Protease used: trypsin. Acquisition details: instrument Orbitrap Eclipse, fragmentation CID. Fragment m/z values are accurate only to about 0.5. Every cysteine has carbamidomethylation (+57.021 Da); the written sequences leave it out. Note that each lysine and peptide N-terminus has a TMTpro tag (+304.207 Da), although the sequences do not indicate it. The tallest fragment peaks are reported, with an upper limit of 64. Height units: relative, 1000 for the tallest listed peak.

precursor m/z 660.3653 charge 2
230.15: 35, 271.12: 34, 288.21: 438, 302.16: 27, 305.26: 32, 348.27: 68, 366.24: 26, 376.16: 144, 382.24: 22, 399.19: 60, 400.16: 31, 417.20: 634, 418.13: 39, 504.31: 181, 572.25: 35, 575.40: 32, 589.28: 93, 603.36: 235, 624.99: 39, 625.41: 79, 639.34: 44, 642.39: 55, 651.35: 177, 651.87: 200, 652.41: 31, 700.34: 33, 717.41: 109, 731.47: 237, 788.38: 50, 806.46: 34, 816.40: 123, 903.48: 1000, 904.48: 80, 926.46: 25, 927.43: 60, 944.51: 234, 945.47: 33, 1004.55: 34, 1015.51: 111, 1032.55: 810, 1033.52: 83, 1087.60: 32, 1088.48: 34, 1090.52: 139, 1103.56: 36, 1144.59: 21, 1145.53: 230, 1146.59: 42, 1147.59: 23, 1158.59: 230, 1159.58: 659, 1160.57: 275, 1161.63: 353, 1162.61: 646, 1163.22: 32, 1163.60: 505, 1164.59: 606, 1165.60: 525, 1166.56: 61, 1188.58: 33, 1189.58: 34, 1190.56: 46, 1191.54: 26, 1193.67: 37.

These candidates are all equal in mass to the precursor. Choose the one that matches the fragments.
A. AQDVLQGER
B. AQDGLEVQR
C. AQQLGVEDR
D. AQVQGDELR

D: AQVQGDELR. Matched ions (b and y): 6 for A, 5 for B, 7 for C and 14 for D.

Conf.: 0.99
Annotated peaks: 903.48 -> b6; 1032.55 -> b7; 417.20 -> y3; 288.21 -> y2; 731.47 -> b4; 603.36 -> b3; 944.51 -> y8; 1145.53 -> b8; 504.31 -> b2; 651.35 -> prec-H2O²⁺; 376.16 -> b1; 816.40 -> y7; 1015.51 -> b7-NH3; 717.41 -> y6; 589.28 -> y5; 1033.52 -> b7 13C; 904.48 -> b6 13C; 348.27 -> a1; 399.19 -> y3-H2O; 927.43 -> y8-NH3; 788.38 -> b5; 1146.59 -> b8 13C; 418.13 -> y3 13C; 572.25 -> y5-NH3; 271.12 -> y2-NH3; 1004.55 -> a7; 700.34 -> y6-NH3; 945.47 -> y8 13C; 575.40 -> a3; 926.46 -> y8-H2O